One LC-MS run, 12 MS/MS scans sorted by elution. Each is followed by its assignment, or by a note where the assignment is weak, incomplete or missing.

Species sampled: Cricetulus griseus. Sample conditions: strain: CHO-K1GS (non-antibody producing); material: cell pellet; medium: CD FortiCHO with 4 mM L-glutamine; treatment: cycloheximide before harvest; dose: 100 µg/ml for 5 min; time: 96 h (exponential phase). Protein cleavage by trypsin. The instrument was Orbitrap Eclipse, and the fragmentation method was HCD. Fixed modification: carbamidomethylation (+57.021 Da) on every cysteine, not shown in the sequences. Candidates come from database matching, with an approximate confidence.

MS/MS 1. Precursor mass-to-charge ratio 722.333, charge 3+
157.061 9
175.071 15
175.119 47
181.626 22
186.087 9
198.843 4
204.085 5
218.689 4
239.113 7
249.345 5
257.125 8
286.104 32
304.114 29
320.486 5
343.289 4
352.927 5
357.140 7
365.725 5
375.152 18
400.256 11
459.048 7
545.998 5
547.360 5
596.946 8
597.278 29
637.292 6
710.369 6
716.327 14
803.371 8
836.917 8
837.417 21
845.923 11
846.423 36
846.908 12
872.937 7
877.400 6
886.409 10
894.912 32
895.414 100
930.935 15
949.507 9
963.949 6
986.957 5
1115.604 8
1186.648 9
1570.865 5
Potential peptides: no confident match

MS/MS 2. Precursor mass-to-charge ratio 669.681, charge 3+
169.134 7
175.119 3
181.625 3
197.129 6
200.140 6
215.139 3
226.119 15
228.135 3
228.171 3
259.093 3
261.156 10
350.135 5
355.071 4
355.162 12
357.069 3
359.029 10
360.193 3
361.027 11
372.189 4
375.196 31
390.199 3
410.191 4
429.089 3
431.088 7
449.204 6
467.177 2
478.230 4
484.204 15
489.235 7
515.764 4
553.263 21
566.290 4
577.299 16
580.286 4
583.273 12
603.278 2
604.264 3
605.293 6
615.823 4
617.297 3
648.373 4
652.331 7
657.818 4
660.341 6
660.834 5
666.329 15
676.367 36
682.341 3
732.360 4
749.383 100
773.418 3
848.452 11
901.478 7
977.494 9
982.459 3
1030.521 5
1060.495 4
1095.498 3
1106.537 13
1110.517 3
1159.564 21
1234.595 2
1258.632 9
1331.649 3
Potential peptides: {"VKEGYVPQEEVPVYENK": "fairly high, 90%"}
Ion assignments:
169.134 7 VP-CO internal
175.119 3 ?
181.625 3 ?
197.129 6 VP internal
200.140 6 ?
215.139 3 ?
226.119 15 PQ internal
228.135 3 ?
228.171 3 b2
259.093 3 EE internal
261.156 10 y2
350.135 5 EGY internal
355.071 4 ?
355.162 12 PQE internal
357.069 3 ?
359.029 10 ?
360.193 3 YVP internal
361.027 11 ?
372.189 4 y3-H2O
375.196 31 y6^2+
390.199 3 y3
410.191 4 ?
429.089 3 ?
431.088 7 ?
449.204 6 EGYV internal
467.177 2 ?
478.230 4 KEGY internal
484.204 15 PQEE internal
489.235 7 PVYE internal
515.764 4 b9^2+
553.263 21 y4
566.290 4 ?
577.299 16 b5
580.286 4 b10^2+
583.273 12 PQEEV internal
603.278 2 PVYEN internal
604.264 3 ?
605.293 6 ?
615.823 4 ?
617.297 3 ?
648.373 4 a6
652.331 7 y5
657.818 4 y11-NH3^2+
660.341 6 ?
660.834 5 ?
666.329 15 y11^2+
676.367 36 b6
682.341 3 ?
732.360 4 y6-NH3
749.383 100 y6
773.418 3 b7
848.452 11 y7
901.478 7 b8
977.494 9 y8
982.459 3 ?
1030.521 5 b9
1060.495 4 ?
1095.498 3 ?
1106.537 13 y9
1110.517 3 ?
1159.564 21 b10
1234.595 2 y10
1258.632 9 b11
1331.649 3 y11

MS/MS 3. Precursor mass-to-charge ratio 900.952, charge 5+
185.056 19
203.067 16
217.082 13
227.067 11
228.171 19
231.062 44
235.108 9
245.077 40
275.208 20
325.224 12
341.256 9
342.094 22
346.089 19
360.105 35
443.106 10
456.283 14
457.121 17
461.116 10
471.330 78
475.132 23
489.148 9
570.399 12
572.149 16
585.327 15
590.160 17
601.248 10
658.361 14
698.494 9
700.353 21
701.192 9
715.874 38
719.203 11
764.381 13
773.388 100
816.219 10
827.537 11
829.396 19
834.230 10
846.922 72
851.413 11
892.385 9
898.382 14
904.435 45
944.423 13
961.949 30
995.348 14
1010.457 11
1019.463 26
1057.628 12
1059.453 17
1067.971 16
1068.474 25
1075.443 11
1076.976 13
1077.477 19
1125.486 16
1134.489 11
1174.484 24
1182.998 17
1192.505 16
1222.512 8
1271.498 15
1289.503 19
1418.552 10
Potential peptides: no reliable match

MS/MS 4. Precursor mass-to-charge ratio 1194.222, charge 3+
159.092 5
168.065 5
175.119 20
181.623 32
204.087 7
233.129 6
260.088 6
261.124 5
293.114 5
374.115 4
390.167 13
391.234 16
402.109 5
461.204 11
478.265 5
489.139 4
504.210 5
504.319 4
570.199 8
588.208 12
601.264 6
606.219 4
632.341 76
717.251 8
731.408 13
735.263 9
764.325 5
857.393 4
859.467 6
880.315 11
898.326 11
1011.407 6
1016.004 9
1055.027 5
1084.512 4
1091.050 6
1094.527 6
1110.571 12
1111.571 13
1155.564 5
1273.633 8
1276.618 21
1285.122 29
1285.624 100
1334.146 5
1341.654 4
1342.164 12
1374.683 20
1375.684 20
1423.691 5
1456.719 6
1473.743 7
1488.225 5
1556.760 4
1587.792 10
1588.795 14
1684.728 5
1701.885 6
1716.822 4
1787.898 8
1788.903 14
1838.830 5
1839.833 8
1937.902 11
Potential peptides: no reliable match

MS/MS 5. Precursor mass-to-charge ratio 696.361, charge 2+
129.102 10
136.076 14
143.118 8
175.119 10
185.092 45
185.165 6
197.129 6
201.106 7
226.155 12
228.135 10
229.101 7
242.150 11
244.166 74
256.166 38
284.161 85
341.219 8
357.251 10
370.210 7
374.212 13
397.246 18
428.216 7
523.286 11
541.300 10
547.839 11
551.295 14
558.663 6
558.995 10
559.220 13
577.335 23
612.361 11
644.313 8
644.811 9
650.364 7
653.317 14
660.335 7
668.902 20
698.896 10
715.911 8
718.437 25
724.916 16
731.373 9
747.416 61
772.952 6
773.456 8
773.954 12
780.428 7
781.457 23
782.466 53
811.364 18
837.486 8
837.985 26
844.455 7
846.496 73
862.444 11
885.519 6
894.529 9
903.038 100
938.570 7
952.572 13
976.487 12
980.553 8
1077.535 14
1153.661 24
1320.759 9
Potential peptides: unknown

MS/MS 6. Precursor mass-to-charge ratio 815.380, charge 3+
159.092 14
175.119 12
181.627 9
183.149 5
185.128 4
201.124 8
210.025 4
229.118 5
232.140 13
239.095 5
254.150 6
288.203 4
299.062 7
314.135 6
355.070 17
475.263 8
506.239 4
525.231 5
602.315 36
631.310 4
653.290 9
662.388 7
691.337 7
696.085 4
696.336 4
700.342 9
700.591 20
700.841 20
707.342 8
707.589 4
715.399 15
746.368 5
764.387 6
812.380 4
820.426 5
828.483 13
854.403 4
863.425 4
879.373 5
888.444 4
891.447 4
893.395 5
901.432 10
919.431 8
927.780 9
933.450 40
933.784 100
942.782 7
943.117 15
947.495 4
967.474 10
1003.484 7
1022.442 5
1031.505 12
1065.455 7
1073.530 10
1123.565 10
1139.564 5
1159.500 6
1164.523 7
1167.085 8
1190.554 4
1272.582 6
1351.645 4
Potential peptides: unidentified

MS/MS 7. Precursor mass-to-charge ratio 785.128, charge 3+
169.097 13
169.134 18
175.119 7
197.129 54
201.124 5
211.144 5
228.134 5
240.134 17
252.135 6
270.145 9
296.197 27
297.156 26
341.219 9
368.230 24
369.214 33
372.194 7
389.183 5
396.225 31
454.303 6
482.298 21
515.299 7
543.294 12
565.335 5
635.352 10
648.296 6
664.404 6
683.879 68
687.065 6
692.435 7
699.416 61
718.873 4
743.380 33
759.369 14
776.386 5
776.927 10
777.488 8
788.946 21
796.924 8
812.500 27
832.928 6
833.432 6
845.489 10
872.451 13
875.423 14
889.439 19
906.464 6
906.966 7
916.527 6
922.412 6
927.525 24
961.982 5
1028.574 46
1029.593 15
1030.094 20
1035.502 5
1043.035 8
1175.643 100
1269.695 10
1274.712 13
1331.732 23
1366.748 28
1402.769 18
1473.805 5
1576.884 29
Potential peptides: no peptide assigned

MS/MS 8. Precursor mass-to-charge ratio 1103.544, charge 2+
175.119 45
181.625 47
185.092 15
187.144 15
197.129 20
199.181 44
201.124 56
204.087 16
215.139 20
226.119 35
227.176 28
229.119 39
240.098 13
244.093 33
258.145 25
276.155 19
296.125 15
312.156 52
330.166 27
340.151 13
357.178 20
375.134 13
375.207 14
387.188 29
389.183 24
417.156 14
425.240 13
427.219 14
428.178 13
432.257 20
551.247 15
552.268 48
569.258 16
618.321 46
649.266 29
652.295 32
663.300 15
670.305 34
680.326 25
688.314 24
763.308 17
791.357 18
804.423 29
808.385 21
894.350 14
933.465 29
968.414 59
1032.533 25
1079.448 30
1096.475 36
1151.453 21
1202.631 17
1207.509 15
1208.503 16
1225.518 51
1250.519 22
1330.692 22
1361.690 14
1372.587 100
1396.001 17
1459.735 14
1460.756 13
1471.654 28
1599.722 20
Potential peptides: unassigned
A peptide near this m/z would explain some peaks: ELDQTTPQYMENMEQVFEQCQQFEEK, charge 3, m/z 1103.80; its peaks: 276.16 = y2, 552.27 = y4, 680.33 = y5, 688.31 = b6, 808.39 = y6, 968.41 = y7, 1096.48 = y8, 1225.52 = y9, 1372.59 = y10, 1471.65 = y11

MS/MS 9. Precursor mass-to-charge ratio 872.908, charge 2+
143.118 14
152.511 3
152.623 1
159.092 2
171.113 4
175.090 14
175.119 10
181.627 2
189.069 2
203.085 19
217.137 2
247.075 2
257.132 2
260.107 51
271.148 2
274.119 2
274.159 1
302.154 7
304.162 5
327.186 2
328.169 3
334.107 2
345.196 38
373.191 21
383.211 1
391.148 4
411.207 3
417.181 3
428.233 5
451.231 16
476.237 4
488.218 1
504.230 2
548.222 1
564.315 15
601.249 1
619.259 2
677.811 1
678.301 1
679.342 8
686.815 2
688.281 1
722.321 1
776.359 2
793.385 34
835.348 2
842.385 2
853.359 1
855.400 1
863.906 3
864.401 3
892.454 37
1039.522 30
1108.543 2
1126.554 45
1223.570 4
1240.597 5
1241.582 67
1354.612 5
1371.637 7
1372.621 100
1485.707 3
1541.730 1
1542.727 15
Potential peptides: none found

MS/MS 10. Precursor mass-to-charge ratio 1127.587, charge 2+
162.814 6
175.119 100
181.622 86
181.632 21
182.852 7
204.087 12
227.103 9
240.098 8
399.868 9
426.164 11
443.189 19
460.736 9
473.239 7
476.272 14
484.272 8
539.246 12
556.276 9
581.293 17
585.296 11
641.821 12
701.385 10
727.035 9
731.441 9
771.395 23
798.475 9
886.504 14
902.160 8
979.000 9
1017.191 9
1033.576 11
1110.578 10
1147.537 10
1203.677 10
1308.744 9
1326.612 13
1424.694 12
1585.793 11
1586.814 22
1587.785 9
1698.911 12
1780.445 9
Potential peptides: {"DANAALLSNYEVYQLLTDLK": "fairly high, 90%"}
Ion assignments:
162.814 6 ?
175.119 100 ?
181.622 86 ?
181.632 21 ?
182.852 7 ?
204.087 12 ?
227.103 9 ?
240.098 8 ?
399.868 9 ?
426.164 11 b5-NH3
443.189 19 b5
460.736 9 ?
473.239 7 ?
476.272 14 y4
484.272 8 ?
539.246 12 b6-NH3
556.276 9 b6
581.293 17 ?
585.296 11 ?
641.821 12 ?
701.385 10 ?
727.035 9 ?
731.441 9 ?
771.395 23 ?
798.475 9 ?
886.504 14 ?
902.160 8 ?
979.000 9 ?
1017.191 9 ?
1033.576 11 ?
1110.578 10 ?
1147.537 10 ?
1203.677 10 y10-H2O
1308.744 9 ?
1326.612 13 ?
1424.694 12 b13
1585.793 11 y13
1586.814 22 ?
1587.785 9 ?
1698.911 12 y14
1780.445 9 ?

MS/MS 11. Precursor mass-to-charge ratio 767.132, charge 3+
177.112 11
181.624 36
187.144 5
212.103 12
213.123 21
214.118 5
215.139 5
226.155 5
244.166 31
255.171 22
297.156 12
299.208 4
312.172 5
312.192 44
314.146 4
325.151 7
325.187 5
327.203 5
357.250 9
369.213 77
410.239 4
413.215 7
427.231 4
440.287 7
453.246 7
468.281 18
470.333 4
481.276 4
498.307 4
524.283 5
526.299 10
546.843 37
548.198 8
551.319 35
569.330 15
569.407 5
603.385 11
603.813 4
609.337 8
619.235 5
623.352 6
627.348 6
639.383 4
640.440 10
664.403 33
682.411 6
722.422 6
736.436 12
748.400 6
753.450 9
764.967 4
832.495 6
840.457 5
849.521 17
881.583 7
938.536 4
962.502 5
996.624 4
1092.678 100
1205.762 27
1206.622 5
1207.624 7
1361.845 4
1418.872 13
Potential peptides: no peptide assigned

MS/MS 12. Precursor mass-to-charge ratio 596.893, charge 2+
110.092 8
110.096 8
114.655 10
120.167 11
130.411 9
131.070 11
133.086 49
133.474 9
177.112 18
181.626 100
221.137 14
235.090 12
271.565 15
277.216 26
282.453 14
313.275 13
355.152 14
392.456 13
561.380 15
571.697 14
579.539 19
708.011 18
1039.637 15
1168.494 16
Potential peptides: none found